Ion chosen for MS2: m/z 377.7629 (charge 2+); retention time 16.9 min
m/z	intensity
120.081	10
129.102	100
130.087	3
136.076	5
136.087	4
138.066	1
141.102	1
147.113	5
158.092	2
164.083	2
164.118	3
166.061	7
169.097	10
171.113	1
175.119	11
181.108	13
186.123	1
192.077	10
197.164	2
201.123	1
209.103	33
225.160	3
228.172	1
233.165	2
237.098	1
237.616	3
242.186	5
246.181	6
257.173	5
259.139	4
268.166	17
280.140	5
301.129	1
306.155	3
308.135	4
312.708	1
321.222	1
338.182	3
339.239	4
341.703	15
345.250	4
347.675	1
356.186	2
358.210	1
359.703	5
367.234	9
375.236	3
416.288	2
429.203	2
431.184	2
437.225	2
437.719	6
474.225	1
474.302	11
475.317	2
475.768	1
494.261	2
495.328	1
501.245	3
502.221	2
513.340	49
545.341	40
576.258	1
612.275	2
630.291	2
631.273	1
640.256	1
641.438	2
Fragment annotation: 147.113 y1, 246.181 y2, 345.250 y3, 416.288 y4, 513.340 y5, 257.173 y5(2+), 641.438 y6, 321.222 y6(2+), 242.186 b2, 339.239 b3, 129.102 y1-18, 130.087 y1-17, 228.172 y2-18, 312.708 y6-17(2+), 225.160 b2-17
Interpretation: LKPAVVK
Confidence: 0.99
Elemental formula: C36H67N9O8
Calculated mass: 753.5113 Da
Mass error: -0.0 ppm
Backbone bonds with an ion: 6 of 6
Observed mass: 753.511 Da
Peptide ends: one end was not made by the enzyme
Order not fixed by the main ion series: none

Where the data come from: The sample was sourced from Dicentrarchus labrax. Sample conditions: material: blood serum. Protease used: trypsin. Instrument = Orbitrap Exploris 480.